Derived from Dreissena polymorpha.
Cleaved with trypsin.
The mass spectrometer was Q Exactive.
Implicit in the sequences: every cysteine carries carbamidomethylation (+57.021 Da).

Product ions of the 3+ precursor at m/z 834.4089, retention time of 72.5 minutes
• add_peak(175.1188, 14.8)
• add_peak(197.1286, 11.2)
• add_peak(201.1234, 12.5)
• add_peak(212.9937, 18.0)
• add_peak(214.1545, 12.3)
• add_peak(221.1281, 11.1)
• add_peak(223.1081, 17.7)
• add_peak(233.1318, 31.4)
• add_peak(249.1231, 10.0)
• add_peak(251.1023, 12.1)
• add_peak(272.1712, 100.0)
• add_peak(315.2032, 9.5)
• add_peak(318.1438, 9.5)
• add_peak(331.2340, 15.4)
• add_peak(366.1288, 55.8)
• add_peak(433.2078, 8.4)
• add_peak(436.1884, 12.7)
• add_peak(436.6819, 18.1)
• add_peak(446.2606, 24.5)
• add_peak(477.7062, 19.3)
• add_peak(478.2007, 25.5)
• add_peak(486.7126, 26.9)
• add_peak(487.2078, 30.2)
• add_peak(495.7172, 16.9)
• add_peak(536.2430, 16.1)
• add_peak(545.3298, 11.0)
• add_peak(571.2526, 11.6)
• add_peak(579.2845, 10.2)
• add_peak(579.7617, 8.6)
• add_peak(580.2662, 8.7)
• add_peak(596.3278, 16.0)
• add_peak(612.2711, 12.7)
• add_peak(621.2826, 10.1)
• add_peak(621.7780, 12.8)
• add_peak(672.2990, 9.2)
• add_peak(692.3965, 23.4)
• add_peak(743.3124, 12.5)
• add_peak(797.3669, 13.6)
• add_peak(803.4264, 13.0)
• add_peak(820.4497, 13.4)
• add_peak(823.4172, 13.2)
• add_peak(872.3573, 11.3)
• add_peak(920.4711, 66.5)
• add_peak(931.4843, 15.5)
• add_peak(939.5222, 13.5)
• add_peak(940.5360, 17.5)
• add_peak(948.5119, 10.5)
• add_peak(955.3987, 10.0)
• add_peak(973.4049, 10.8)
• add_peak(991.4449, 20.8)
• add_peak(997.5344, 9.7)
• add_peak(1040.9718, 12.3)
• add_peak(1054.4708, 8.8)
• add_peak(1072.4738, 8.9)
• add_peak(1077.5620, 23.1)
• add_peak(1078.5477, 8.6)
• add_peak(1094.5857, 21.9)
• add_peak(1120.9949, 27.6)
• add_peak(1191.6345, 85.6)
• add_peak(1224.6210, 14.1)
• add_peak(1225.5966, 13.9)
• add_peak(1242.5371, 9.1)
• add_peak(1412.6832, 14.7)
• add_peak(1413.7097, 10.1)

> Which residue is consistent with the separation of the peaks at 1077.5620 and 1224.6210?
It works out to 147.0590, which fits phenylalanine (F) (residue mass 147.0684).

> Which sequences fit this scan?
1. QIDHEHETVSTFEQQFVDAIK (confidence 90%)

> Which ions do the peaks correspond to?
y_3 = 331.2340, y_4 = 446.2606, y_5 = 545.3298, y_6 = 692.3965, y_7 = 820.4497, y_8 = 948.5119, y_9 = 1077.5620, y_10 = 1224.6210, b_8^2+ = 495.7172, y_7-17 = 803.4264, y_8-17 = 931.4843, b_6-17 = 743.3124, b_7-17 = 872.3573, b_7-18^2+ = 436.1884, b_7-17^2+ = 436.6819, b_8-17 = 973.4049, b_8-18^2+ = 486.7126, b_8-17^2+ = 487.2078, b_9-17 = 1072.4738, b_9-18^2+ = 536.2430, b_10-18^2+ = 579.7617, a_2 = 214.1545, int. FVDA = 433.2078, b_10-18^2+ isotope = 580.2662

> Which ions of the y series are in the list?
y3, y4, y5, y6, y7, y8, y9 and y10.

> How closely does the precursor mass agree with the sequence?
Against the calculated m/z of 834.4030, the error is +7.1 ppm.

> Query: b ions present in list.
b8.

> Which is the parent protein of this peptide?
Guanine nucleotide-binding protein subunit alpha (DPMN_029483, A0A9D4LWJ1), residues 109 to 129 (shared; other genes: 1).